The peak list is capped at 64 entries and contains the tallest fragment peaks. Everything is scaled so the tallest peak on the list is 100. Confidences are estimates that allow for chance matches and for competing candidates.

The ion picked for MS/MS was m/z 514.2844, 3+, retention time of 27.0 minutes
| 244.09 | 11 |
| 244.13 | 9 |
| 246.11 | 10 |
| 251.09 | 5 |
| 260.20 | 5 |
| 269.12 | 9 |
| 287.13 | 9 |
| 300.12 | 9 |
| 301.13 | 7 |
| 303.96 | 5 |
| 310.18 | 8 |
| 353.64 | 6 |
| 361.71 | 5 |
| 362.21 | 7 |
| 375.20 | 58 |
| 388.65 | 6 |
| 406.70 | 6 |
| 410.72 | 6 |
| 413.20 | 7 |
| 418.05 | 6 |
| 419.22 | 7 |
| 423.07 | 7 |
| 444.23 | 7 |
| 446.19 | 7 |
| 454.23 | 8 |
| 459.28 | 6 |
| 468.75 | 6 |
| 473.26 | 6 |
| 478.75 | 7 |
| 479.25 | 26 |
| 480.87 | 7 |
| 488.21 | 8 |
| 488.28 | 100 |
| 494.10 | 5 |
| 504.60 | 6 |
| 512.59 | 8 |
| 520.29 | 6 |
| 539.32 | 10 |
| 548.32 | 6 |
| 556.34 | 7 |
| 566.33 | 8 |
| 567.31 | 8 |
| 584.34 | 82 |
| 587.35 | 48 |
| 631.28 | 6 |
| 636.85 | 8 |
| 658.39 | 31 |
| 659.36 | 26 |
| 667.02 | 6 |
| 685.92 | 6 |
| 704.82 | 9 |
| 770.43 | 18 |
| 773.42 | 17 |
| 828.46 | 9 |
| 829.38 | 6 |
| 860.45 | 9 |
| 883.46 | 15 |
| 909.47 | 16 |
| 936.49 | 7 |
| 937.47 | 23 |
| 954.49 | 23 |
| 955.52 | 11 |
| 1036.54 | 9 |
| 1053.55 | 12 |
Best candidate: KVENLPSDAVLAER 99%
Modifications: none
Calculated mass: 1539.8257 Da
Precursor mass error: +3.7 ppm
Backbone bonds with an ion: 7 of 13
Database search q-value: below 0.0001
From protein: Uncharacterized protein (BruAb1_1798, Q57B70)
Protein's organism: Brucella abortus
Order not fixed by the main ion series: K1-L5, A12-R14
Matched peaks:
| 244.09 | 11 | <int(EN)>
| 244.13 | 9 | <?>
| 246.11 | 10 | <?>
| 251.09 | 5 | <?>
| 260.20 | 5 | <?>
| 269.12 | 9 | <?>
| 287.13 | 9 | <y2-NH3>
| 300.12 | 9 | <int(PSD)>
| 301.13 | 7 | <?>
| 303.96 | 5 | <?>
| 310.18 | 8 | <?>
| 353.64 | 6 | <?>
| 361.71 | 5 | <?>
| 362.21 | 7 | <?>
| 375.20 | 58 | <y3>
| 388.65 | 6 | <?>
| 406.70 | 6 | <?>
| 410.72 | 6 | <?>
| 413.20 | 7 | <int(LPSD)>
| 418.05 | 6 | <?>
| 419.22 | 7 | <?>
| 423.07 | 7 | <?>
| 444.23 | 7 | <?>
| 446.19 | 7 | <?>
| 454.23 | 8 | <b4-NH3>
| 459.28 | 6 | <?>
| 468.75 | 6 | <?>
| 473.26 | 6 | <?>
| 478.75 | 7 | <?>
| 479.25 | 26 | <y9++>
| 480.87 | 7 | <?>
| 488.21 | 8 | <?>
| 488.28 | 100 | <y4>
| 494.10 | 5 | <?>
| 504.60 | 6 | <?>
| 512.59 | 8 | <?>
| 520.29 | 6 | <?>
| 539.32 | 10 | <?>
| 548.32 | 6 | <?>
| 556.34 | 7 | <?>
| 566.33 | 8 | <b5-H2O>
| 567.31 | 8 | <b5-NH3>
| 584.34 | 82 | <b5>
| 587.35 | 48 | <y5>
| 631.28 | 6 | <?>
| 636.85 | 8 | <?>
| 658.39 | 31 | <y6>
| 659.36 | 26 | <?>
| 667.02 | 6 | <?>
| 685.92 | 6 | <?>
| 704.82 | 9 | <?>
| 770.43 | 18 | <?>
| 773.42 | 17 | <y7>
| 828.46 | 9 | <?>
| 829.38 | 6 | <?>
| 860.45 | 9 | <y8>
| 883.46 | 15 | <b8>
| 909.47 | 16 | <?>
| 936.49 | 7 | <b9-H2O>
| 937.47 | 23 | <b9-NH3>
| 954.49 | 23 | <b9>
| 955.52 | 11 | <?>
| 1036.54 | 9 | <b10-NH3>
| 1053.55 | 12 | <b10>

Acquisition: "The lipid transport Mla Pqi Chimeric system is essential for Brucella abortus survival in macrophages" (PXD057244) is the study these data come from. The specimen is from Brucella abortus. Sample conditions: material: cell lysate; extract: Strep-tag affinity pull-down of MpcA (MagStrep XT beads). The sample was digested using trypsin. Source instrument: timsTOF Pro.